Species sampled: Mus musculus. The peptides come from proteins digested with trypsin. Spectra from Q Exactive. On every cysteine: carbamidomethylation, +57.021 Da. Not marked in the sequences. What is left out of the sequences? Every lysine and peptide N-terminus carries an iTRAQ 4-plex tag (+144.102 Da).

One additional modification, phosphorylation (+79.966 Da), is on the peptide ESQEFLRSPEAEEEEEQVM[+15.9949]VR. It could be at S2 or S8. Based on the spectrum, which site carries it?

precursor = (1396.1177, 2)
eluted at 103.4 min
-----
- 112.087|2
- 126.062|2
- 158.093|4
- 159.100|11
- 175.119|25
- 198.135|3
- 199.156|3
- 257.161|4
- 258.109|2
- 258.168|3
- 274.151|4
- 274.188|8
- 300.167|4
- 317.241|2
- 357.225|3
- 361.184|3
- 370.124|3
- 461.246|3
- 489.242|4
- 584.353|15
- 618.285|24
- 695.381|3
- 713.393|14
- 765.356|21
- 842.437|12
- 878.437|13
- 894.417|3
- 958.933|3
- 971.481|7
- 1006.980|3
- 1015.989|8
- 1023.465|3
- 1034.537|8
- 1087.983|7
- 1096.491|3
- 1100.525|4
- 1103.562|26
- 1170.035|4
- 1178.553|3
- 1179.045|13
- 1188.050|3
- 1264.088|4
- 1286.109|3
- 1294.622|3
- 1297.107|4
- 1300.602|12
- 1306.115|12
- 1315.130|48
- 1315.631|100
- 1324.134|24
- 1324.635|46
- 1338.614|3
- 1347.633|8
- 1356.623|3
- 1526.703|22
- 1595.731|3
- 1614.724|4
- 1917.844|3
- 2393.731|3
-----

Localized to S8: ESQEFLRS[+79.9663]PEAEEEEEQVM[+15.9949]VR. b4 at 618.285, b5 at 765.356 and b6 at 878.437 will fit S8 but will not fit S2.

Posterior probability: 99%
Fragment ions: b8-H3PO4 at 1103.56, y1 at 175.12, b4 at 618.29, y13-CH4SO at 1526.70, b5 at 765.36, y5-CH4SO at 584.35, y6-CH4SO at 713.39, b6 at 878.44, y11-CH4SO at 1300.60, y7-CH4SO at 842.44, y2 at 274.19, b7 at 1034.54, y8-CH4SO at 971.48, y2-NH3 at 257.16, b1 at 274.15, b3 at 489.24, y1-NH3 at 158.09, y9-CH4SO at 1100.53, b16-H3PO4²⁺ at 1023.47, b14-H3PO4²⁺ at 894.42, y3-CH4SO at 357.23, b15-H3PO4²⁺ at 958.93, b2 at 361.18, a3 at 461.25, imm R-NH3 at 112.09